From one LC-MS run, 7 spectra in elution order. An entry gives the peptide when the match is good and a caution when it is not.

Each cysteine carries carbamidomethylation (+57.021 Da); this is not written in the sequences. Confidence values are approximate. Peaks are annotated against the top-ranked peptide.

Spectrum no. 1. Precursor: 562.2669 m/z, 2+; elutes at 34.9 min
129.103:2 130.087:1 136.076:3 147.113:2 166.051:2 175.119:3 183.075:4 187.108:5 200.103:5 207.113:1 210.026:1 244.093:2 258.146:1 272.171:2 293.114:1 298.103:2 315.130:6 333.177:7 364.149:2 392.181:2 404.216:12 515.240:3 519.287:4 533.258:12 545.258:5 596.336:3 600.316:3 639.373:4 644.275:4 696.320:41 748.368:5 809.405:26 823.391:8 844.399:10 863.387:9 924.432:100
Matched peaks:
| m/z | ion |
|---|---|
| 147.113 | y1 |
| 333.177 | y3 |
| 404.216 | y4 |
| 533.258 | y5 |
| 696.320 | y6 |
| 809.405 | y7 |
| 924.432 | y8 |
| 200.103 | b2 |
| 315.130 | b3 |
| 129.103 | y1-18 |
| 130.087 | y1-17 |
| 258.146 | y2-18 |
| 183.075 | b2-17 |
| 298.103 | b3-17 |
| 244.093 | int. QD |
| 293.114 | int. YE |
| 364.149 | int. YEA |
| 392.181 | int. DLY |
| 136.076 | Imm-Y |
Candidate sequences:
1. AQDLYEAGEK 0.99
Modified residues: none
Bonds covered: 7 of 9
Order not shown by the fragments: A1-Q2, G8-E9

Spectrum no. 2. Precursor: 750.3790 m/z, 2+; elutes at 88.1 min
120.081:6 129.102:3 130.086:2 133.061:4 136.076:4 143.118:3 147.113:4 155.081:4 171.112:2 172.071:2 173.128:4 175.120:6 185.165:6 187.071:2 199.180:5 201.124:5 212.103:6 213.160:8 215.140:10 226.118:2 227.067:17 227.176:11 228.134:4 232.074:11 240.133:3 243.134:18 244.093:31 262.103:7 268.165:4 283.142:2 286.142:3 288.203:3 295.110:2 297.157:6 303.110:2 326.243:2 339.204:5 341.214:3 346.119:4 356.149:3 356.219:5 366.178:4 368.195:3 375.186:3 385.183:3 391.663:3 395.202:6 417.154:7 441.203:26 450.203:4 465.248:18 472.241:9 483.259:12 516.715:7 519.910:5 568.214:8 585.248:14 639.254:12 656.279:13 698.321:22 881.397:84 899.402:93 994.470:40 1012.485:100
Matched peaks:
| m/z | ion |
|---|---|
| 133.061 | y1 |
| 262.103 | y2 |
| 375.186 | y3 |
| 232.074 | b2 |
| 303.110 | b3 |
| 417.154 | b4 |
| 585.248 | b6 |
| 656.279 | b7 |
| 899.402 | b10 |
| 1012.485 | b11 |
| 244.093 | y2-18 |
| 568.214 | b6-17 |
| 639.254 | b7-17 |
| 881.397 | b10-18 |
| 994.470 | b11-18 |
| 185.165 | int. VI-28 |
| 199.180 | int. IL-28 |
| 212.103 | int. NP |
| 213.160 | int. VI |
| 215.140 | int. LE-28 |
| 227.176 | int. IL |
| 240.133 | int. PAA |
| 243.134 | int. LE |
| 283.142 | int. ANP |
| 297.157 | int. PAAG |
| 326.243 | int. VIL |
| 346.119 | int. CAN |
| 356.219 | int. LLE |
Candidate sequences:
1. ACANPAAGSVILLEN 0.99
Modified residues: only the fixed ones
Bonds covered: 10 of 14
Order not shown by the fragments: A1-C2, P5-A6, G8-V10

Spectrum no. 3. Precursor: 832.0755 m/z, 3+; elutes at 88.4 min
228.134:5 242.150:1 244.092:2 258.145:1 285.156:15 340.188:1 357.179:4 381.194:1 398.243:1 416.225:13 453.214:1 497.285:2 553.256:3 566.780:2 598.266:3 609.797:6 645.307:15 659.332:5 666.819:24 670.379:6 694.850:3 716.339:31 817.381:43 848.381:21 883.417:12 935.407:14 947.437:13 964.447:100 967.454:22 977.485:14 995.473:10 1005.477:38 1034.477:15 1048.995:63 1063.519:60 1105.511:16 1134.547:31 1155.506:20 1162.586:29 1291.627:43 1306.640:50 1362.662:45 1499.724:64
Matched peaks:
| m/z | ion |
|---|---|
| 416.225 | y4 |
| 716.339 | y7 |
| 817.381 | y8 |
| 964.447 | y9 |
| 1063.519 | y10 |
| 1162.586 | y11 |
| 1291.627 | y12 |
| 1362.662 | y13 |
| 1499.724 | y14 |
| 883.417 | y16^2 |
| 1005.477 | y18^2 |
| 1048.995 | y19^2 |
| 228.134 | b2 |
| 285.156 | b3 |
| 398.243 | b4 |
| 566.780 | b10^2 |
| 666.819 | b12^2 |
| 977.485 | b9-18 |
| 258.145 | int. GIS |
Candidate sequences:
1. [Carbamyl]-ALGISPFHEHAEVVFTANDSGPR 0.80

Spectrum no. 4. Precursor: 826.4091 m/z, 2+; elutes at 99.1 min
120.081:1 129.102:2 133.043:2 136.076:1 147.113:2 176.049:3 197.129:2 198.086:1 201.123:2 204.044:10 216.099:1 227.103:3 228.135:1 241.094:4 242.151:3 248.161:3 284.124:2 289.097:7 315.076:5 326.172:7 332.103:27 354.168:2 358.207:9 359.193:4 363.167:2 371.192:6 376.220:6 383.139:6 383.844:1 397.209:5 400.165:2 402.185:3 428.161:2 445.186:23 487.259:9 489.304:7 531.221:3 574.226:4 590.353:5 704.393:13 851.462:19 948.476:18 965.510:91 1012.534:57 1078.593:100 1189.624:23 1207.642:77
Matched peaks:
| m/z | ion |
|---|---|
| 147.113 | y1 |
| 248.161 | y2 |
| 376.220 | y3 |
| 489.304 | y4 |
| 590.353 | y5 |
| 704.393 | y6 |
| 851.462 | y7 |
| 965.510 | y8 |
| 1078.593 | y9 |
| 1207.642 | y10 |
| 204.044 | b1 |
| 332.103 | b2 |
| 445.186 | b3 |
| 574.226 | b4 |
| 129.102 | y1-18 |
| 358.207 | y3-18 |
| 359.193 | y3-17 |
| 948.476 | y8-17 |
| 1189.624 | y10-18 |
| 315.076 | b2-17 |
| 428.161 | b3-17 |
| 176.049 | a1 |
| 198.086 | int. NT-18 |
| 216.099 | int. NT |
| 228.135 | int. IN |
| 242.151 | int. QL |
| 363.167 | int. FNT |
| 371.192 | int. QLE |
| 120.081 | Imm-F |
| 133.043 | Imm-C(cam) |
Candidate sequences:
1. [Carbamyl]-CQLEINFNTLQTK 0.90
Modified residues: carbamylation on the N-terminus
Bonds covered: 12 of 12
Order not shown by the fragments: none

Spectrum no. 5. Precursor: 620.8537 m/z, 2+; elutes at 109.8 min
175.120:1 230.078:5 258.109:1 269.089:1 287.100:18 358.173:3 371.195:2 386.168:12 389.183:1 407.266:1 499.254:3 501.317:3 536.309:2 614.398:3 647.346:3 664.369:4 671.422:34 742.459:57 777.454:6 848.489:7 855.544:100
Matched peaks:
| m/z | ion |
|---|---|
| 175.120 | y1 |
| 501.317 | y4 |
| 614.398 | y5 |
| 671.422 | y6 |
| 742.459 | y7 |
| 855.544 | y8 |
| 230.078 | b2 |
| 287.100 | b3 |
| 386.168 | b4 |
| 499.254 | b5 |
| 269.089 | b3-18 |
| 358.173 | a4 |
Candidate sequences:
1. [Carbamyl]-DAGVIAGLNVLR 0.85
Modified residues: carbamylation on the N-terminus
Bonds covered: 8 of 11
Order not shown by the fragments: D1-A2, N9-L11

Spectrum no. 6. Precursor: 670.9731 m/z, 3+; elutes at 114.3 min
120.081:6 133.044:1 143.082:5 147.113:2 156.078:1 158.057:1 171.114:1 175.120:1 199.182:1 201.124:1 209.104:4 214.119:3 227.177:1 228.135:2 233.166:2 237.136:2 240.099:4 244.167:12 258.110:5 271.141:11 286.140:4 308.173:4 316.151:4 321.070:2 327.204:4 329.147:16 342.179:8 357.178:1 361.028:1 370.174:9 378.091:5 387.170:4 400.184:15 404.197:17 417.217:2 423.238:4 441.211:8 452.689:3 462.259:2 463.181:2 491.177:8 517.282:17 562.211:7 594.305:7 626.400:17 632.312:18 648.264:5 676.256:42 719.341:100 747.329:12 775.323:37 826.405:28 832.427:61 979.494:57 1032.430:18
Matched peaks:
| m/z | ion |
|---|---|
| 147.113 | y1 |
| 244.167 | y2 |
| 404.197 | y3 |
| 517.282 | y4 |
| 632.312 | y5 |
| 719.341 | y6 |
| 832.427 | y7 |
| 979.494 | y8 |
| 321.070 | b2 |
| 378.091 | b3 |
| 491.177 | b4 |
| 562.211 | b5 |
| 676.256 | b7 |
| 775.323 | b8 |
| 1032.430 | b10 |
| 387.170 | y3-17 |
| 133.044 | a1 |
| 463.181 | a4 |
| 648.264 | a7 |
| 747.329 | a8 |
| 171.114 | int. GL |
| 201.124 | int. IS |
| 214.119 | int. GGV |
| 240.099 | int. EQ-18 |
| 258.110 | int. EQ |
| 286.140 | int. GVE |
| 316.151 | int. ISD |
| 357.178 | int. VEQ |
| 120.081 | Imm-F |
Candidate sequences:
1. CCGLAGGVEQFISDICPK 0.99
Modified residues: only the fixed ones
Bonds covered: 14 of 17
Order not shown by the fragments: E9-Q10

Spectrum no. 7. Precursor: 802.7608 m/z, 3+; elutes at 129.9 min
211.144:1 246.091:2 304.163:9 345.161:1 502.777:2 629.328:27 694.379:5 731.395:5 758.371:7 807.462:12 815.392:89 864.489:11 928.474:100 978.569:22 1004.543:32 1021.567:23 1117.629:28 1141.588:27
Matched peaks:
| m/z | ion |
|---|---|
| 304.163 | y2 |
| 629.328 | y5 |
| 758.371 | y6 |
| 815.392 | y7 |
| 928.474 | y8 |
| 211.144 | b2 |
| 694.379 | b7 |
| 807.462 | b8 |
| 864.489 | b9 |
| 731.395 | b14-17^2 |
Candidate sequences:
1. IPVGPETLGRIMN[Deamidated]VIGEPIDER 0.75
2. IPVGPETLGRIMNVIGEPIDER via the M+1 peak 0.10
A deamidated peptide is hard to tell from a heavier isotope of the unmodified one.

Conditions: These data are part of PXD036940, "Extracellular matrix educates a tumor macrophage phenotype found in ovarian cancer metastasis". Species sampled: Homo sapiens. Decellularized tissue sections; ECM enriched, solubilized in 8 M urea, reduced, alkylated, Lys-C and trypsin digested; label-free nanoUPLC-MS/MS (Orbitrap), Mascot search. Recorded for this sample: clinical group: ovarian cancer metastasis; extract: ECM enrichment, urea solubilization, trypsin digest. Proteolysis: trypsin. What were the spectra measured on? Q Exactive.